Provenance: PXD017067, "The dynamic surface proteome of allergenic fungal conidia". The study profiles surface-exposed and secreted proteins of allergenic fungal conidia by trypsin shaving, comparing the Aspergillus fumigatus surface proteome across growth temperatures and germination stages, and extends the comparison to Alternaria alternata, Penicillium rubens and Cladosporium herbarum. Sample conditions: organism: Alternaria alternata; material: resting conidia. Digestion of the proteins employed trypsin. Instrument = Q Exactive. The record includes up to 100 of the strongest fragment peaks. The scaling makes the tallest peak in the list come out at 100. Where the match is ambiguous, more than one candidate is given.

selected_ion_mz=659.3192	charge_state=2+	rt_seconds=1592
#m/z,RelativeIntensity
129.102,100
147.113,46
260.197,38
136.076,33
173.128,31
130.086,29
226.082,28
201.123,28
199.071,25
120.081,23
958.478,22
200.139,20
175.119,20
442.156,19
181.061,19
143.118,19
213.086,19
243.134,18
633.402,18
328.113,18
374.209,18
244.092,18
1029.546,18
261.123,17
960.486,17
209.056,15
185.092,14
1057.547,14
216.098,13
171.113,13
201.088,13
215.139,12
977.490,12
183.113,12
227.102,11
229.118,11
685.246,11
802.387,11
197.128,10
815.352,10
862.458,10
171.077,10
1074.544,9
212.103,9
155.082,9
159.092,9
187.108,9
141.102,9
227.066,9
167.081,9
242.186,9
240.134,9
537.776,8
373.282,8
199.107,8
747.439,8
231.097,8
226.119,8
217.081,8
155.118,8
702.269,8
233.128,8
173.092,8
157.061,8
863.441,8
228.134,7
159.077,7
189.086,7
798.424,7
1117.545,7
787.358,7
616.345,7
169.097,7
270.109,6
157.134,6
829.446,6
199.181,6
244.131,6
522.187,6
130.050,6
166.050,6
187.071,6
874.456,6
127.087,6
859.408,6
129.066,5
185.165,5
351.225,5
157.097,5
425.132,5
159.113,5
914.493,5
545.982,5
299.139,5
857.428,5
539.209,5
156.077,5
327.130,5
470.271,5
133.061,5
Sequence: ENPDDNPYIIK
Match probability: 99%
Chemical formula: C58H88N14O21 | Calculated monoisotopic mass: 1316.6248 Da | Backbone bonds with an ion: 8 of 10 | Precursor neutral mass: 1316.624 Da | Order taken from the database: E1-N2, P7-Y8
Fragment assignments:
  129.10 y1-H2O
  147.11 y1
  260.20 y2
  136.08 immonium Y
  130.09 y1-NH3
  226.08 b2-H2O
  442.16 internal NPDD
  633.40 y5
  328.11 internal PDD
  374.21 internal PYI
  244.09 b2
  216.10 a2
  977.49 y8
  685.25 b6
  862.46 y7
  1074.54 y9
  227.07 b2-NH3
  242.19 y2-H2O
  537.78 y9++
  373.28 y3
  747.44 y6
  702.27 internal PDDNPY
  539.21 internal PDDNP
  327.13 internal NPD